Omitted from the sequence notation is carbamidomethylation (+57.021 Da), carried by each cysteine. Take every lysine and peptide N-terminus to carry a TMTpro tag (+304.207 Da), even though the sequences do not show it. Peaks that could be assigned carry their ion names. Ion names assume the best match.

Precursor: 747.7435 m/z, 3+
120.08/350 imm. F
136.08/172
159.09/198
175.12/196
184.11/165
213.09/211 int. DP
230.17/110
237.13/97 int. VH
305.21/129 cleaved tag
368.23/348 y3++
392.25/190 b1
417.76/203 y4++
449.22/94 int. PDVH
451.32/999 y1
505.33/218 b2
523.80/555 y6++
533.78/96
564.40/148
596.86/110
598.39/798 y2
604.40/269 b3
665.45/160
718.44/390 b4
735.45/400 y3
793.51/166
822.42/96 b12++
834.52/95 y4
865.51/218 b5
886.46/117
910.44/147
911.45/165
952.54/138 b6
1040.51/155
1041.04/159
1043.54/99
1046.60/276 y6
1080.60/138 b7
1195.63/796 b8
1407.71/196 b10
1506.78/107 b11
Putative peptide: SIVNFSQDPDVHFK
Reliability: high
Modifications: only the fixed ones
Chemical formula: C90[13C]14H159N21[15N]4O29
Error: +0.0 ppm
Intensity explained: 76%
Cleavages seen: 12 of 13
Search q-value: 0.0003
Termini: one end was not made by the enzyme
Order taken from the database: P9-D10

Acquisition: Origin (species): Mus musculus. Sample conditions: extract: streptavidin-enriched biotinylated proteins; fraction: fraction 7. Enzymatic digestion was performed using trypsin. Peptide fragmentation: HCD.